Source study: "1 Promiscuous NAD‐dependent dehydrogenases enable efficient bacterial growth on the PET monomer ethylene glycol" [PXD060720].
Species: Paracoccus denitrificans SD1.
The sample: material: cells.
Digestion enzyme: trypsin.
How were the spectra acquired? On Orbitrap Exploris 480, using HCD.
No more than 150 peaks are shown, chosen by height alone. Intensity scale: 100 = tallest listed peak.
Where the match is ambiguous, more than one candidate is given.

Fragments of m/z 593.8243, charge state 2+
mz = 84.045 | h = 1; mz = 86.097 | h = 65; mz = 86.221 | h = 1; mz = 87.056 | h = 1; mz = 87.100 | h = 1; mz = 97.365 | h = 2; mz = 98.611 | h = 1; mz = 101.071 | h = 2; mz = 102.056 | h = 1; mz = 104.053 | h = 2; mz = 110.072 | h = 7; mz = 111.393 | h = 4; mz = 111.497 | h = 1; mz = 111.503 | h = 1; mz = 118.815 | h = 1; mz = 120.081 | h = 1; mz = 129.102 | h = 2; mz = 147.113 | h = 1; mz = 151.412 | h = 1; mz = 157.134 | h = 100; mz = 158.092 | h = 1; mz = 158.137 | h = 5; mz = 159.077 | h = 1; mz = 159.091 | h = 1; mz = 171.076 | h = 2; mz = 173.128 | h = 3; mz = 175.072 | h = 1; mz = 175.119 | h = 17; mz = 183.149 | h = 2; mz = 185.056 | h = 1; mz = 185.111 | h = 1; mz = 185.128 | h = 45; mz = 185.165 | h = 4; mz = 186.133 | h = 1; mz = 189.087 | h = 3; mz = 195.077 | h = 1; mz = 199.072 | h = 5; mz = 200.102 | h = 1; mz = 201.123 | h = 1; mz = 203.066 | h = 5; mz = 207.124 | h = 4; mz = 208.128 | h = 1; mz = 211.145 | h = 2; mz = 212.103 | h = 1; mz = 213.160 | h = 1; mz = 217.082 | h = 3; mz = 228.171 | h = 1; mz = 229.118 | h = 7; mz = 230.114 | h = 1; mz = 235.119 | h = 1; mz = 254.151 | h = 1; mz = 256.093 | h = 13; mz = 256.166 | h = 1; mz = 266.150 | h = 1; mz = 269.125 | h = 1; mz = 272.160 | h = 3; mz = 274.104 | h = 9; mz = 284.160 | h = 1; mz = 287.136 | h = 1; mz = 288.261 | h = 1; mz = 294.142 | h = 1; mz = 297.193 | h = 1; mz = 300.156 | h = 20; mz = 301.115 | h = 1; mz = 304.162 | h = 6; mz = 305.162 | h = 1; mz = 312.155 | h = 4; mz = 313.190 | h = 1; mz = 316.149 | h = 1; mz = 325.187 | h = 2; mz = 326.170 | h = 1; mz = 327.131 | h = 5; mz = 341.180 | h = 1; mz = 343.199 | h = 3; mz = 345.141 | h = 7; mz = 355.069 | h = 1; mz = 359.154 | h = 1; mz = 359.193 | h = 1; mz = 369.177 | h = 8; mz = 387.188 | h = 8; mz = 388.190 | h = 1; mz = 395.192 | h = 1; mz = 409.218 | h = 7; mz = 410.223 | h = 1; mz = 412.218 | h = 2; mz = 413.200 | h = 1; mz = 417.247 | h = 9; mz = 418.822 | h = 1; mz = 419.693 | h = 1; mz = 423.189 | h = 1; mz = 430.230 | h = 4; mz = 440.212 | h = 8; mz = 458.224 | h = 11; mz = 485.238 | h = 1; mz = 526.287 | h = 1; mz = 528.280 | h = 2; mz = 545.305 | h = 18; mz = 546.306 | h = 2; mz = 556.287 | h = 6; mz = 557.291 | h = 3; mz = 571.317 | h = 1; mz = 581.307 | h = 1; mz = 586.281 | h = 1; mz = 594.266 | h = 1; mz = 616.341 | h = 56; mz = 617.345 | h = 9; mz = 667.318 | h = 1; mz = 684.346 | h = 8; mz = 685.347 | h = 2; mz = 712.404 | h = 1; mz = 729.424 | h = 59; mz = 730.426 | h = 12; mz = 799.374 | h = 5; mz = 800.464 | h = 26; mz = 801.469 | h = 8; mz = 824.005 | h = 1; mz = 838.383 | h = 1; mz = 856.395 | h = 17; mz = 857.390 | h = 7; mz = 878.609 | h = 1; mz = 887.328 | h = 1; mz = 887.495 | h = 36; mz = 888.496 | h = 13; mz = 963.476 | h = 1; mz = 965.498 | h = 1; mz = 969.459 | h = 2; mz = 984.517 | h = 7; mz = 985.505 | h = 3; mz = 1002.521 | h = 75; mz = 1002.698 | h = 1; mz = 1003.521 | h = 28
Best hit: ALDSALAQIER
Confidence in the match: 0.99
Elemental formula: C50H87N15O18
Theoretical neutral mass: 1185.6354 Da
Precursor mass error: -1.1 ppm
Intensity explained: 81%
From protein: Protein RecA (recA, P95469)
Residues: 20-30
Protein's organism: Paracoccus denitrificans
Precursor neutral mass: 1185.634 Da
Residues the ladder does not order: A1-L2
Interpreted peaks:
mz,ion
84.045,imm. E-H2O
86.097,imm. L/I
87.100,imm. L/I isotope
101.071,imm. Q
102.056,imm. E
157.134,a(2)
158.092,y(1)-NH3
158.137,a(2) isotope
159.077,int(SA)
175.072,int(DS-CO)
175.119,y(1)
185.056,int(DS-H2O)
185.128,b(2)
186.133,b(2) isotope
200.102,int(AQ)
201.123,int(LD-CO)
203.066,int(DS)
229.118,int(LD)
256.093,int(DSA-H2O)
256.166,int(ALA)
272.160,a(3)
274.104,int(DSA)
287.136,y(2)-NH3
300.156,b(3)
304.162,y(2)
305.162,y(2) isotope
316.149,int(LDS)
343.199,int(SALA)
359.193,a(4)
369.177,b(4)-H2O
387.188,b(4)
388.190,b(4) isotope
417.247,y(3)
430.230,a(5)
440.212,b(5)-H2O
458.224,b(5)
528.280,y(4)-NH3
545.305,y(4)
546.306,y(4) isotope
616.341,y(5)
617.345,y(5) isotope
712.404,y(6)-NH3
729.424,y(6)
730.426,y(6) isotope
800.464,y(7)
801.469,y(7) isotope
887.495,y(8)
888.496,y(8) isotope
984.517,y(9)-H2O
1002.521,y(9)
1003.521,y(9) isotope
Likely also present: ESLGDQFSFR, charge 2, m/z 593.28; its peaks: b(2) 217.082, y(3) 409.218, y(4) 556.287, y(5) 684.346, y(6) 799.374, y(7) 856.395